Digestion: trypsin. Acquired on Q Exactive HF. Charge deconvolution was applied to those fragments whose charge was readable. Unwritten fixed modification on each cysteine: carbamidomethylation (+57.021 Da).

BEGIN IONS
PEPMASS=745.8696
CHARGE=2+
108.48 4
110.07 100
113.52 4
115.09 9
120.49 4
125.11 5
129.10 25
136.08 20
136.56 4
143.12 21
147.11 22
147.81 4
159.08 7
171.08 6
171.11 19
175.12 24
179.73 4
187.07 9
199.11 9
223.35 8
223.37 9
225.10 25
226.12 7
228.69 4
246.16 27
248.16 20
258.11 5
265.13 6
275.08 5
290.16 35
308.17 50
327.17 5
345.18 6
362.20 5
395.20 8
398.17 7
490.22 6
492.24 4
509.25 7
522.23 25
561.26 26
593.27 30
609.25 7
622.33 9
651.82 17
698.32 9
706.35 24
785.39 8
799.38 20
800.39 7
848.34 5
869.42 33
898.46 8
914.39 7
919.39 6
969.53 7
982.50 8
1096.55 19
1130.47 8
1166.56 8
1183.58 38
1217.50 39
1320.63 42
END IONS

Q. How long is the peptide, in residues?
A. 13 residues in total.

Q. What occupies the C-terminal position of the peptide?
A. Lysine, i.e. K.

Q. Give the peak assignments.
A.
| m/z | ion |
|---|---|
| 110.07 | immonium H |
| 308.17 | b3 |
| 1320.63 | y11 |
| 1183.58 | y10 |
| 290.16 | b3-H2O |
| 869.42 | y7 |
| 593.27 | y5 |
| 225.10 | int(HS) |
| 522.23 | y4 |
| 129.10 | y1-H2O |
| 706.35 | y6 |
| 147.11 | y1 |
| 143.12 | a2 |
| 136.08 | immonium Y |
| 248.16 | y2 |
| 171.11 | b2 |
| 1096.55 | y9 |
| 651.82 | y11-H2O++ |
| 622.33 | b6 |
| 395.20 | b4 |
| 785.39 | b7 |
| 982.50 | y8 |
| 898.46 | b8 |
| 1166.56 | y10-NH3 |
| 969.53 | b9 |
| 509.25 | b5 |
| 345.18 | y3-NH3 |
| 362.20 | y3 |
| 275.08 | int(CN) |

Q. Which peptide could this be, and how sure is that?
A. {"AVHSNLYLACNTK": 0.90}

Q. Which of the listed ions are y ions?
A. y1, y2, y3, y4, y5, y6, y7, y8, y9, y10 and y11.

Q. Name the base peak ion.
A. Ion: immonium H. m/z: 110.07. Corresponds to the immonium ion of histidine.

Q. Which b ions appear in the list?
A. b2, b3, b4, b5, b6, b7, b8 and b9.